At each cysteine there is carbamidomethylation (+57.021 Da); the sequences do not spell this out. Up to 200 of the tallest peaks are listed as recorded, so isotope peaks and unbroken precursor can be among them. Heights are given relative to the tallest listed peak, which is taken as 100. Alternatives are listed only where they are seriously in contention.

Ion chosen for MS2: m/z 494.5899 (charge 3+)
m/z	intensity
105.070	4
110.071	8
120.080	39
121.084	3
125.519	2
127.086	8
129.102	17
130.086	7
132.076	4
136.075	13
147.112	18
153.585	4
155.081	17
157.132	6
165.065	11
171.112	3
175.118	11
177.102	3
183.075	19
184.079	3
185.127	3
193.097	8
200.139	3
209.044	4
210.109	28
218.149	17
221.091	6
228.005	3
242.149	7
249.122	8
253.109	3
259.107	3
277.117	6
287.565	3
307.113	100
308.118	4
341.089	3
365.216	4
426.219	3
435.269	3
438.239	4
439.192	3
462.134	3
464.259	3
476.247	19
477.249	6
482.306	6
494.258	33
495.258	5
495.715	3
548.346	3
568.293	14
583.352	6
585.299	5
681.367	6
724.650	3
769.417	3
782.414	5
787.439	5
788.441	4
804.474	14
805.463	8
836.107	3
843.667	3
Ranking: {"AGLALNCTIAAHNR": 0.90}
Elemental formula: C61H104N22O19S | Precursor error: -6.1 ppm | Bonds covered: 5 of 13 | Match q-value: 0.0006 | Organism: Nitrospira moscoviensis | Precursor neutral mass: 1480.748 Da | Residues whose order the peaks leave open: A1-L3, L5-I9, H12-N13
Fragment annotation: {"110.071": "imm. H", "175.118": "y1", "242.149": "b3", "426.219": "y3", "568.293": "y5", "585.299": "y10++"}

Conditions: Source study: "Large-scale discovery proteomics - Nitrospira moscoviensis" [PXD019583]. The sample originates from Nitrospira moscoviensis. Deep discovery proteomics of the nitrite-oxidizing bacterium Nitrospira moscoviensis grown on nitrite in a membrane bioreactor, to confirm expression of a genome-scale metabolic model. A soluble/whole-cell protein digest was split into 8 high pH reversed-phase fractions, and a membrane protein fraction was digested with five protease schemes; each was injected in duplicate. Experimental condition: run type: fraction series; strain: M-1; genome: NZ_CP011801.1; material: cells; medium: NOB mineral salts medium with nitrite; setting: membrane bioreactor, steady state; extract: soluble protein fraction, high pH reversed-phase fractionated; fraction: high pH fraction 8. The digestion used trypsin. The instrument was Q Exactive.